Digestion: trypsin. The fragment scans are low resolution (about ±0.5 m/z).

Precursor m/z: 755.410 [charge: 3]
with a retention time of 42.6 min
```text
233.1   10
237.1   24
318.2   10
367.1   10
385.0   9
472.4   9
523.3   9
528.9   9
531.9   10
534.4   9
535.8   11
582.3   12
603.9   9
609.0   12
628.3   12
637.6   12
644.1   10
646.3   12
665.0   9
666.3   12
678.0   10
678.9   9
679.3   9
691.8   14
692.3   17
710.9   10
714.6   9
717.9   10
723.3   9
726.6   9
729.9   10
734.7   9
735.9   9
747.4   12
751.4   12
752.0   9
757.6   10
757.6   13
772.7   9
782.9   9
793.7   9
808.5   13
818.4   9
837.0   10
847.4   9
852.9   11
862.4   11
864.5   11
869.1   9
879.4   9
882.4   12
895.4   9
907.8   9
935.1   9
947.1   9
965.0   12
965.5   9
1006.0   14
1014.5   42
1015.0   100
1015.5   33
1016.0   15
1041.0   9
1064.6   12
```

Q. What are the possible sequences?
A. HVVGGSPLANLAEHLQQPLQR
Estimated probability: 99%

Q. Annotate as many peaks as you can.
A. b2 237.1; b3-H2O or b7++ 318.2; b11++ 523.3; b14++ 691.8; b8 747.4; b9 818.4; y15++ or y7-H2O 864.5; y7 882.4; y18++ 965.0; y19++ 1015.0